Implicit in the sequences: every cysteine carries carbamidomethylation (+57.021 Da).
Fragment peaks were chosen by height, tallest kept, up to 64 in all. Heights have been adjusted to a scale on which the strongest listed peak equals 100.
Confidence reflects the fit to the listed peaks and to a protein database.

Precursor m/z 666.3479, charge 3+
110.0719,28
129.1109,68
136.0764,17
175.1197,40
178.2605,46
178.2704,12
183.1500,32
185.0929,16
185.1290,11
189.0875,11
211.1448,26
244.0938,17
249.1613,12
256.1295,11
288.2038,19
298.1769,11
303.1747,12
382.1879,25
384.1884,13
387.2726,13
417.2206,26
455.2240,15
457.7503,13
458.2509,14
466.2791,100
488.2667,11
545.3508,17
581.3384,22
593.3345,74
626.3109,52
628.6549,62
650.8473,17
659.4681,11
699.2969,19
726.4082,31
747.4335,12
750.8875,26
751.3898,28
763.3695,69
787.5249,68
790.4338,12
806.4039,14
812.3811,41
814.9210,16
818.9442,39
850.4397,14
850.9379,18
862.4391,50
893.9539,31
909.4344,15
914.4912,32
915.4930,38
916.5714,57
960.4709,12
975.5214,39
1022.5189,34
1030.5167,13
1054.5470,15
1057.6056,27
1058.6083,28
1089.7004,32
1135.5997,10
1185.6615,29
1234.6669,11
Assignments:
y1+ +R 175.1197
y4+ +PPP 466.2791
y5+ +C 626.3109
y6+ +H 763.3695
y6++ 382.1879
y7+ +V 862.4391
y8+ +I 975.5214
y8++ 488.2667
y10+ +PI 1185.6615
y10++ 593.3345
y11++ +D 650.8473
y13++ +AE 750.8875
y15++ +AQ 850.4397
y16++ +S 893.9539
y17+++ +P 628.6549
b2+ +LP 211.1448
b3+ +S 298.1769
b8+ 812.3811
b9+ +P 909.4344
b10+ +I 1022.5189
b11+ +I 1135.5997
b12+ +V 1234.6669
b15-NH3++ 806.4039
a2+ 183.1500
PS internal 185.0929
PSA internal 256.1295
PSAQ internal 384.1884
PSAQA internal 455.2240
immonium H 110.0719
y13++ 13C 751.3898
y15++ 13C 850.9379
Shortlist:
#1 LPSAQAEDPIIVHCPPPR - near certain
Mods: only the fixed ones | Monoisotopic mass: 1996.0200 Da | Cleavages seen: 13 of 17 | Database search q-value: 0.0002 | Source protein: Hypothetical conserved protein (RHE_CH02261, Q2K7Z5) | Position in protein: 22-39 | Protein's organism: Rhizobium etli | Neutral mass: 1996.022 Da | Order not fixed by the main ion series: A4-Q5, A6-E7

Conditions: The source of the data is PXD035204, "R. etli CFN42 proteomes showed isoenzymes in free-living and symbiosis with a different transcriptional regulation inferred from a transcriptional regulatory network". Derived from Rhizobium etli CFN 42. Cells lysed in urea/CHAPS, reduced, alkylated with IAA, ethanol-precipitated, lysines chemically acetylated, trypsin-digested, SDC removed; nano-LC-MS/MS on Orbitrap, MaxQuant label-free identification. Sample conditions: strain: CFN42; material: bacteroids from root nodules; setting: symbiosis with Phaseolus vulgaris; time: 18 days post-inoculation. enzyme=trypsin. Fragmentation: HCD; instrument: LTQ.